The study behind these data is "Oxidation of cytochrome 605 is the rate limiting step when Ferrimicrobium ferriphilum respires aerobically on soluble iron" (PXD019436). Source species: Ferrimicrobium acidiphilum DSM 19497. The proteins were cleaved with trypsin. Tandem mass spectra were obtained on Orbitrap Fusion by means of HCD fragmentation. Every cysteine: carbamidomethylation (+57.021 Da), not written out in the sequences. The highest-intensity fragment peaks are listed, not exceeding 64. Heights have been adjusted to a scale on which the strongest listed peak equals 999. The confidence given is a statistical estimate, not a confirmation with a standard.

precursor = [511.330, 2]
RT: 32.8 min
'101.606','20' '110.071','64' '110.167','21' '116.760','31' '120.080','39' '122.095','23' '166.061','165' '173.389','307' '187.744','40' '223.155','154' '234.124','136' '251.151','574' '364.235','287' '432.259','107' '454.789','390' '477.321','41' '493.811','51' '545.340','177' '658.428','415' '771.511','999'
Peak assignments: 432.259 is y4 | 545.340 is y5 | 658.428 is y6 | 771.511 is y7 | 454.789 is y8^2+ | 251.151 is b2 | 364.235 is b3 | 477.321 is b4 | 223.155 is a2 | 110.071 is immonium H
Peptide matches:
- LHLILLGSR [confident]
Modifications: none; Elemental formula: C47H84N14O11; Cleavages seen: 5 of 8; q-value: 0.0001; Taxon: Ferrimicrobium acidiphilum; Neutral mass: 1020.645 Da; Order not shown by the fragments: L6-R9